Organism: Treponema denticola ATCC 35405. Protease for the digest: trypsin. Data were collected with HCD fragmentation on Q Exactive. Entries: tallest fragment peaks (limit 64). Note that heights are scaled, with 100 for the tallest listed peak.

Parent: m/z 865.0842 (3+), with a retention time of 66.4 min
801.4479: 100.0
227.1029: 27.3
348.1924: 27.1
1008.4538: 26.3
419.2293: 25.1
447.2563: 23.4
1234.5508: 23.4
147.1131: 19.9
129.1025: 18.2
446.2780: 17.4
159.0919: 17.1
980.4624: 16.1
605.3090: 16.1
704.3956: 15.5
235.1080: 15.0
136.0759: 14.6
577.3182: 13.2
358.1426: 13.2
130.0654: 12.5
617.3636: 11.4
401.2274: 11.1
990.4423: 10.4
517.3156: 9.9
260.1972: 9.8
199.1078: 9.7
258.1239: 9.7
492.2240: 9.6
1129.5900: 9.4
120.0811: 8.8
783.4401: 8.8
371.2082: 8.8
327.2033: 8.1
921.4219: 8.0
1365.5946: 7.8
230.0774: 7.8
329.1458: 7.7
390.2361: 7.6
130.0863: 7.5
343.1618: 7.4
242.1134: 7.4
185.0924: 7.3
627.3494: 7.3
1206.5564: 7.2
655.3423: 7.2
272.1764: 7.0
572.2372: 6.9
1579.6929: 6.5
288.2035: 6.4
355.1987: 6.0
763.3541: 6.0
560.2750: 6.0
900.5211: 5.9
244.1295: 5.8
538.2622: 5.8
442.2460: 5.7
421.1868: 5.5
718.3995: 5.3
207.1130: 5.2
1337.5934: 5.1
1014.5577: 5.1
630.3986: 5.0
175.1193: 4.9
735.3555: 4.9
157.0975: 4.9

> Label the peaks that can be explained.
- 147.1131: y1
- 390.2361: y4
- 447.2563: y5
- 617.3636: y7
- 704.3956: y8
- 801.4479: y9
- 401.2274: y9++
- 900.5211: y10
- 1014.5577: y11
- 1129.5900: y12
- 763.3541: b6
- 921.4219: b8
- 1008.4538: b9
- 1234.5508: b11
- 1365.5946: b12
- 1579.6929: b14
- 129.1025: y1-H2O
- 130.0863: y1-NH3
- 783.4401: y9-H2O
- 442.2460: y10-NH3++
- 990.4423: b9-H2O
- 735.3555: a6
- 980.4624: a9
- 1206.5564: a11
- 1337.5934: a12
- 157.0975: GV internal
- 185.0924: SP internal
- 199.1078: PE-CO internal
- 227.1029: PE internal
- 230.0774: DN internal
- 242.1134: GSP internal
- 244.1295: SGV internal
- 329.1458: VDN internal
- 343.1618: TGSP internal
- 355.1987: PSGI internal
- 358.1426: PEM internal
- 572.2372: PEMVD internal
- 120.0811: imm(F)
- 159.0919: imm(W)

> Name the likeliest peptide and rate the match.
FREGSWTGSPEMVDNVPSGIGSGVK (prob. 0.99)

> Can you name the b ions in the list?
b6, b8, b9, b11, b12 and b14.

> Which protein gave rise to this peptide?
Conserved domain protein (TDE_2566, Q73JZ9), residues 215 to 239.

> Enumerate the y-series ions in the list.
y1, y4, y5, y7, y8, y9, y10, y11 and y12.